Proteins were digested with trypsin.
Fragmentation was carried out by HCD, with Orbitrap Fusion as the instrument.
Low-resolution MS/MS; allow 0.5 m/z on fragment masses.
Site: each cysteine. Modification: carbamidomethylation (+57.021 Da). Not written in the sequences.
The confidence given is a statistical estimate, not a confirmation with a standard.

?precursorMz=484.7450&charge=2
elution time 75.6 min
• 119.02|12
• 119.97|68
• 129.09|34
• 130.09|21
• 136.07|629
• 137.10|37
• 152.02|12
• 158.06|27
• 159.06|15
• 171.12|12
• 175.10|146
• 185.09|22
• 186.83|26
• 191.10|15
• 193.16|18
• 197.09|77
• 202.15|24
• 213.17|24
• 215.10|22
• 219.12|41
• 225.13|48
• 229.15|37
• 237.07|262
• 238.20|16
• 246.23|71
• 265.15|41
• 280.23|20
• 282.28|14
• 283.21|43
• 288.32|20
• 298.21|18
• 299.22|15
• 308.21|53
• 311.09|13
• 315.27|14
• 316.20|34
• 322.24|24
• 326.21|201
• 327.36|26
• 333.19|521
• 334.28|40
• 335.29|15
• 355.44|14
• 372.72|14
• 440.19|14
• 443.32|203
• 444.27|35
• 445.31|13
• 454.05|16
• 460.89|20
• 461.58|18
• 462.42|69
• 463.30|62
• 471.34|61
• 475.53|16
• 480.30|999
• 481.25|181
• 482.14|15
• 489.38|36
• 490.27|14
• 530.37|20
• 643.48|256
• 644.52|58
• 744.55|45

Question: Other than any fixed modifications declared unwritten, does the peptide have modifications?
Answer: Affirmative: cyclisation to pyroglutamate on the N-terminus.

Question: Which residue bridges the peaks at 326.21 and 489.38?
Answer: The separation is 163.17, consistent with tyrosine (Y) at residue mass 163.06.

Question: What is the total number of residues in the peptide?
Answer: Length: 8 residues.

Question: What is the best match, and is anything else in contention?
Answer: [Gln->pyro-Glu]-QLTYFSAR [secure]

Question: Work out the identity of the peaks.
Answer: 175.10 (y1), 246.23 (y2), 333.19 (y3), 480.30 (y4), 643.48 (y5), 322.24 (y5²⁺), 744.55 (y6), 225.13 (b2), 326.21 (b3), 489.38 (b4), 158.06 (y1-NH3), 229.15 (y2-NH3), 316.20 (y3-NH3), 308.21 (b3-H2O), 471.34 (b4-H2O), 197.09 (a2), 136.07 (immonium Y), 481.25 (y4 iso1), 490.27 (b4 iso1), 644.52 (y5 iso1)

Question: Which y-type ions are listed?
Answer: y1, y2, y3, y4, y5 and y6.